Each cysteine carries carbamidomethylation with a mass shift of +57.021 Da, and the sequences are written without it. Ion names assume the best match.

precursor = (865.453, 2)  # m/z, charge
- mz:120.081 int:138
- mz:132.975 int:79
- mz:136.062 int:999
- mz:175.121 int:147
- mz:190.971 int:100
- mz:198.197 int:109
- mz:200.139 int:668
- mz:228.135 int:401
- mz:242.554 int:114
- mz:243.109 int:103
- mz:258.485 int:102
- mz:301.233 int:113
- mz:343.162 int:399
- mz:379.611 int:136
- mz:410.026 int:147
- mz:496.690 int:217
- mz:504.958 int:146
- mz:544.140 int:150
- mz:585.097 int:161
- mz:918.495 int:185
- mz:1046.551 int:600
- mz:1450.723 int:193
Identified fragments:
175.121 → y1 +R
918.495 → y8
1046.551 → y9 +Q
228.135 → b2 +NL
343.162 → b3 +D
200.139 → a2
Candidates:
1. NLDLDLQTLTEEAVR | 0.90
Calculated monoisotopic mass: 1728.8894 Da | Share of listed intensity explained: 44% | Cleavages seen: 5 of 14 | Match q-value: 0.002 | Observed mass: 1728.891 Da | Stretches of unproven order: N1-L2, L4-L6, T8-V14

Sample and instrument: The protein sample was treated with trypsin for digestion.